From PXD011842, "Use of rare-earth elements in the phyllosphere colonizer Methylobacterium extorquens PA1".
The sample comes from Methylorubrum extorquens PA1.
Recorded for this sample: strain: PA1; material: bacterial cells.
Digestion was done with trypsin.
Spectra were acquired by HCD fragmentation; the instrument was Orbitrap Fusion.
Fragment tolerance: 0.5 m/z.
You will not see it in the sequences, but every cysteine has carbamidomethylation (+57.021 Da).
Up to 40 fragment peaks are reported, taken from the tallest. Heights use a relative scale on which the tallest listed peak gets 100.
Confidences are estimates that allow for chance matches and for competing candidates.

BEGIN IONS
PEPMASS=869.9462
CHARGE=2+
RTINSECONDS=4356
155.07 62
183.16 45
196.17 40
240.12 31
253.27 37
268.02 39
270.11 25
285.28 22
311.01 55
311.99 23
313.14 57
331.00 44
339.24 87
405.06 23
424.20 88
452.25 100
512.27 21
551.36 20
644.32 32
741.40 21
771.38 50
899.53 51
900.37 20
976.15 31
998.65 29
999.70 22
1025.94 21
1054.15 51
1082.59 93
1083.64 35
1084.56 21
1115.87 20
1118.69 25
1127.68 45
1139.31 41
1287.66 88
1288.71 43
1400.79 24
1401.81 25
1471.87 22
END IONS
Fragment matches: y4 at 452.25; y5 at 551.36; y7 at 771.38; y8 at 899.53; y9 at 998.65; y10 at 1127.68; y11 at 1287.66; y11^2 at 644.32; y12 at 1400.79; y13 at 1471.87; b2 at 155.07; b4 at 339.24; b7 at 741.40; a3 at 240.12; y8 iso1 at 900.37; y9 iso1 at 999.70; y11 iso1 at 1288.71; y12 iso1 at 1401.81
Rank 1: GPIALCEVQGYVYAAK (99%)
Modifications: only the fixed ones; Monoisotopic mass: 1737.8760 Da; Matched intensity: 47%; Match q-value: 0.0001; Precursor neutral mass: 1737.878 Da